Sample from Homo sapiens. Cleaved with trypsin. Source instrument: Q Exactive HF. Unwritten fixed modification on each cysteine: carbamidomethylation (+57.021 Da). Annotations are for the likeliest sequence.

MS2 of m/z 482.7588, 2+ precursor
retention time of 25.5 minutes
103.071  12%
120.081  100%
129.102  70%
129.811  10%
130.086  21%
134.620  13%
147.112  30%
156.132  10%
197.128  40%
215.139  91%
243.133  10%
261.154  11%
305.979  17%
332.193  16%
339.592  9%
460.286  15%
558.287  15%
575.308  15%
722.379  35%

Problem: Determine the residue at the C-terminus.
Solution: K, lysine.

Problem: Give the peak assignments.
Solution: {"y1": 147.11, "y2": 261.15, "y3": 332.19, "y4": 460.29, "y5": 575.31, "y6": 722.38, "b2": 243.13, "y1-H2O": 129.10, "y1-NH3": 130.09, "y5-NH3": 558.29, "a2": 215.14, "immonium F": 120.08}

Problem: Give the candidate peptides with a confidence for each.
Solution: {"ELFDKANK": 0.99}

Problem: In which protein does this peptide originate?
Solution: Transmembrane protein 256 (TMEM256, Q8N2U0), residues 39 to 46.

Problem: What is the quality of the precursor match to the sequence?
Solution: The theoretical value, m/z 482.7585, yields a relative error of +0.5 ppm.